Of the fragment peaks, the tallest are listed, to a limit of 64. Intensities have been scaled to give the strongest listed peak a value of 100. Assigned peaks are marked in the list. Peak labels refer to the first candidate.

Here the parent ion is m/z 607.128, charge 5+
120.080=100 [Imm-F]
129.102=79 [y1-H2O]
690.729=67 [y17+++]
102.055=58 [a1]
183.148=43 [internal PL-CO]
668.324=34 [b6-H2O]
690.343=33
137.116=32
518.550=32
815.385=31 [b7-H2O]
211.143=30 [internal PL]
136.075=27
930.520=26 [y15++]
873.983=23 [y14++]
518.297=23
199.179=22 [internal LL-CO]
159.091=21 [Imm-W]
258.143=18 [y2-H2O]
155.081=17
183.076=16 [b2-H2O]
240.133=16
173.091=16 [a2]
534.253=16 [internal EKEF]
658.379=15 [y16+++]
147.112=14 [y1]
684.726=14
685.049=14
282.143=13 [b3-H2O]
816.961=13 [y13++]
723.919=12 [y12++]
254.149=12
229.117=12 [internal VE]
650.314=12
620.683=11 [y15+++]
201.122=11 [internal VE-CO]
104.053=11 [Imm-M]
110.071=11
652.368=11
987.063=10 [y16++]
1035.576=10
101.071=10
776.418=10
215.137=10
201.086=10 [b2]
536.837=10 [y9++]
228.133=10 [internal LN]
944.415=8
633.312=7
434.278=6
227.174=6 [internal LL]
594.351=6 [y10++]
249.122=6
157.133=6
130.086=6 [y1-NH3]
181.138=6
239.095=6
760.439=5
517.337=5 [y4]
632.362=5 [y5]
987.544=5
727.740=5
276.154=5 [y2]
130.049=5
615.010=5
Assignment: EAVEKEFEPLLNWMKDKALKDKIEK
Reliability: high
Modified residues: none
Share of listed intensity explained: 68%
Bond coverage: 13 of 24
Order taken from the database: E1-A2, V3-E8, M14-K15, K17-K20, K22-I23

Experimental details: The sample was sourced from Homo sapiens. The sample: material: cell lysate; method: SILAC, Q Exactive; silac pair: MCF-10A vs MCF-7. For digestion, trypsin was used. Method used for fragmentation: HCD.